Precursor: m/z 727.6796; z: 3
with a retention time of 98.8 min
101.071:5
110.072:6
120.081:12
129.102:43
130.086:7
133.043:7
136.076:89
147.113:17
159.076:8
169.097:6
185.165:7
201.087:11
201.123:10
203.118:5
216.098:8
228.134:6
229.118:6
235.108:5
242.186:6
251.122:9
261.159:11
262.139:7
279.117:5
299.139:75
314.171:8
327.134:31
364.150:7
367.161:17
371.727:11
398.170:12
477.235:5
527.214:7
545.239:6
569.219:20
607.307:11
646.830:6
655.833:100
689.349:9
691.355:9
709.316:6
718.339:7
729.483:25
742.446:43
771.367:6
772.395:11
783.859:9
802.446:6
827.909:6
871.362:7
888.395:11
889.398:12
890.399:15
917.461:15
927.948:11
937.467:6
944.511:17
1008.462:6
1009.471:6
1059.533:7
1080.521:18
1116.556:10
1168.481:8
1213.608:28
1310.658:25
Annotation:
ion	m/z
y1 +K	147.113
y6	742.446
y6++	371.727
y8 +SD	944.511
y9 +N[Deamidated]	1059.533
y10 +G	1116.556
y11 +P	1213.608
y11++	607.307
y12 +P	1310.658
y12++	655.833
y13++ +A	691.355
y14++ +C[Carbamidomethyl]	771.367
y15++ +L	827.909
y17++ +AE	927.948
b2 +YY	327.134
b3 +A	398.170
b4 +E	527.214
b7 +LC[Carbamidomethyl]A	871.362
y1-H2O	129.102
y1-NH3	130.086
y12-H2O++	646.830
a2	299.139
internal AP	169.097
internal AE	201.087
internal YA	235.108
internal LK	242.186
internal AEL	314.171
internal YAE	364.150
internal PPGN[Deamidated]	367.161
internal YAEL	477.235
internal PPGN[Deamidated]SD	569.219
immonium Q	101.071
immonium C(cam)	133.043
immonium Y	136.076
Hits:
* YYAELC[Carbamidomethyl]APPGN[Deamidated]SDPEQLKK - 0.99
Mods: carbamidomethylation on C6 and deamidation on N11
Theoretical neutral mass: 2180.0096 Da
Explained intensity: 71%
Backbone bonds with an ion: 12 of 18
Source protein: Phosphopentomutase (PGM2, Q96G03)
Location: 568-586
Neutral mass: 2180.017 Da
Order taken from the database: S12-D13, P14-K18

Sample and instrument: Sample source (organism): Homo sapiens. Conditions of this sample: material: prostate tissue, FFPE radical prostatectomy; extract: whole cell protein extract, FASP digest; method: super-SILAC spike-in, SAX fractionation, Q Exactive. Peptides were generated by digestion with trypsin. Dissociation method: HCD.